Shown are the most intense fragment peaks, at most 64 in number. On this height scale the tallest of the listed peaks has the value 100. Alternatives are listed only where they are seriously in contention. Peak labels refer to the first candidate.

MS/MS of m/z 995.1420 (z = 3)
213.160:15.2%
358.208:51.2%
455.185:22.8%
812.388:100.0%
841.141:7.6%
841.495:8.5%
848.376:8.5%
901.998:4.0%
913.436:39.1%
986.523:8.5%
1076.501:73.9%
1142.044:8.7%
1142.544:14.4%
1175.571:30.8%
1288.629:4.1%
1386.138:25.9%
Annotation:
y3+: 358.208
y8+: 812.388
y9+: 913.436
y10+: 1076.501
y11+: 1175.571
y21++: 1142.044
y26++: 1386.138
b2+: 213.160
b16++: 848.376
internal DNPQ: 455.185
y21++ 13C: 1142.544
Likeliest peptide: VLDGSDNPQEFHAVDALVYTPGNADPNK
ID confidence: highly likely, 90%
Chemical formula: C130H195N35O46 | Calculated mass: 2982.3995 Da | Precursor mass error: +1.5 ppm | Matched intensity: 92% | Cleavages seen: 8 of 27 | Species: Pseudomonas putida | Residues the ladder does not order: V1-L2, D3-N7, P8-A16, P21-D25, P26-K28

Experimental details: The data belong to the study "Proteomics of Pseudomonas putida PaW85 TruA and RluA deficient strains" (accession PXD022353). The sample was taken from Pseudomonas putida KT2440. Sample conditions: strain: PaW85 (KT2440 isogenic); material: whole cells; genotype: wild type; medium: M9 glucose + casamino acids; time: mid-log phase. Protein cleavage by trypsin. Run on LTQ Orbitrap XL.